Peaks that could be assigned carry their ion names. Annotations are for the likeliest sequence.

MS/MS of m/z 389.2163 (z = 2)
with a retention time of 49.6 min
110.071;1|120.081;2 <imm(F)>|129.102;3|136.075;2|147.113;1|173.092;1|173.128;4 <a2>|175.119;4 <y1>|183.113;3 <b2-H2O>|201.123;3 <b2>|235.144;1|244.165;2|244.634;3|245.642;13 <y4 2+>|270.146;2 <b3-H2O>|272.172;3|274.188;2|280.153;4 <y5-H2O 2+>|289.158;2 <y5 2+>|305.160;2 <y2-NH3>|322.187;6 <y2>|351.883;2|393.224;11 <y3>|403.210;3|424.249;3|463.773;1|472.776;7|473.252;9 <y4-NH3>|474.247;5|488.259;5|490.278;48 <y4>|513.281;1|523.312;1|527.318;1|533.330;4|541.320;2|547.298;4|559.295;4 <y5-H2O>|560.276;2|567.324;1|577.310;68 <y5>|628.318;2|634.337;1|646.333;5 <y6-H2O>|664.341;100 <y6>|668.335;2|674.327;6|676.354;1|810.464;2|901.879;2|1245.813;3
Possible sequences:
* LSSPAFR | 99%
Mods: none | Precursor error: -0.1 ppm | Explained intensity: 78% | Organism: Mus musculus

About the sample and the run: The sample comes from Mus musculus. Proteins were proteolysed with trypsin. Data acquired on Q Exactive.